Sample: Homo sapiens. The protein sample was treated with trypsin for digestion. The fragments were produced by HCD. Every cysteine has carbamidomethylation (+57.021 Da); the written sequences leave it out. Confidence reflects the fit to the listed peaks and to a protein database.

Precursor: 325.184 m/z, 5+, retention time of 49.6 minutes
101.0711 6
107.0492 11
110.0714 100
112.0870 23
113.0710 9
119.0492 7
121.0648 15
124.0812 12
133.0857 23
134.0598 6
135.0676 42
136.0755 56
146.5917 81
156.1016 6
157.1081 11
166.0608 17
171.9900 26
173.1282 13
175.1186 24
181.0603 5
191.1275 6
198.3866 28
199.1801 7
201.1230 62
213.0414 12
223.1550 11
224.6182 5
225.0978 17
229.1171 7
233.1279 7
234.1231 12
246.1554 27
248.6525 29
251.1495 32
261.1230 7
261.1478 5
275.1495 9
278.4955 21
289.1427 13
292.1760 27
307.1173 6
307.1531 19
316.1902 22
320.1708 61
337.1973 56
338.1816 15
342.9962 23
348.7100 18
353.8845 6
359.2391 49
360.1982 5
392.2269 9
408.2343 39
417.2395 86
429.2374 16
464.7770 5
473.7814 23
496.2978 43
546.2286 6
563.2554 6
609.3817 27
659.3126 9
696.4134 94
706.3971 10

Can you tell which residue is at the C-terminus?
Arginine, R.

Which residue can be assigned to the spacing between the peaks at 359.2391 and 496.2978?
With a residue mass of 137.0589, histidine (H) matches the gap of 137.0587.

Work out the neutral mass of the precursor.
Neutral mass = 5 × (m/z − 1.00728) = 1620.884 Da.

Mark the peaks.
{"y1": 175.1186, "y2": 246.1554, "y3": 359.2391, "y4": 496.2978, "y4²⁺": 248.6525, "y5": 609.3817, "y6": 696.4134, "y6²⁺": 348.7100, "y7²⁺": 417.2395, "y7³⁺": 278.4955, "y8²⁺": 473.7814, "y8³⁺": 316.1902, "y9³⁺": 353.8845, "y10³⁺": 392.2269, "b2": 320.1708, "b3²⁺": 224.6182, "b4": 563.2554, "y1-H2O": 157.1081, "y7-H2O²⁺": 408.2343, "y8-H2O²⁺": 464.7770, "b4-NH3": 546.2286, "b5-NH3": 659.3126, "a2": 292.1760, "int. SI-CO": 173.1282, "int. SI": 201.1230, "int. IH-CO": 223.1550, "int. HS": 225.0978, "int. DI": 229.1171, "int. IH": 251.1495, "int. IHS": 338.1816, "Q immonium": 101.0711, "H immonium": 110.0714, "R-NH3 immonium": 112.0870, "Y immonium": 136.0755}

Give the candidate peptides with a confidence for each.
RYQDIIHSIHLAR (confidence 0.99)

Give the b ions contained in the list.
b2, b3 and b4.

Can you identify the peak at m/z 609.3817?
m/z 609.3817 is identified as y5, representing the last 5 residues (IHLAR), charge 1+.

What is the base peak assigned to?
Peak at m/z 110.0714, assigned H immonium: the immonium ion of histidine.

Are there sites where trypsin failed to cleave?
n = 1; after R1.